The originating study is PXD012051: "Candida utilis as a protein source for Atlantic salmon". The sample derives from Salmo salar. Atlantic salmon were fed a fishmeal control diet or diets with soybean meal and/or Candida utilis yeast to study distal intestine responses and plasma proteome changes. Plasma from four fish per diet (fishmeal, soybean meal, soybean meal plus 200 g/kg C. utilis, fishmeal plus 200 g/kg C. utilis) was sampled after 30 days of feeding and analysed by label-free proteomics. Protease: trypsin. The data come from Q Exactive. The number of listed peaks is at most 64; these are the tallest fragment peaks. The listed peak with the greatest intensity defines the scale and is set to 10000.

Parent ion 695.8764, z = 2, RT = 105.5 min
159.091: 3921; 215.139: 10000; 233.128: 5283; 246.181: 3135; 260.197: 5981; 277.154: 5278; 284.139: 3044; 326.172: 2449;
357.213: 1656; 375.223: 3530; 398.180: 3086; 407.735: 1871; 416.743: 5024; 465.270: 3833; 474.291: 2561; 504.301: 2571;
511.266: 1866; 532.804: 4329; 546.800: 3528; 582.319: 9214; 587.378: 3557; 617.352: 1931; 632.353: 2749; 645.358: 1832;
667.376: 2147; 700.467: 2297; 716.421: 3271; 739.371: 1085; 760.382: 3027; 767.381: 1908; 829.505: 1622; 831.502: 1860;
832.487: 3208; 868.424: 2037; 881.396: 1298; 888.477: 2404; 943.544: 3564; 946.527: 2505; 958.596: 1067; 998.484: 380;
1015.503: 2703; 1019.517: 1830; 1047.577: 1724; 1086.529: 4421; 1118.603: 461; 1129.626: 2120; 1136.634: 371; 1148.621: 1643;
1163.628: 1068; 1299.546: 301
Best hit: ELTTN[Deamidated]MIIVDLK
Chance of being right: 50%
Could also be: ELTTN[Deamidated]MILVDLK, probability 50%
Leucine and isoleucine cannot be told apart here.
Neutral mass: 1389.738 Da
Labelled peaks (best match): 215.139 a2, 260.197 y2, 587.378 y5, 375.223 y3, 474.291 y4, 946.527 y8, 326.172 b3-H2O, 831.502 y7, 1047.577 y9, 357.213 y3-H2O, 1148.621 y10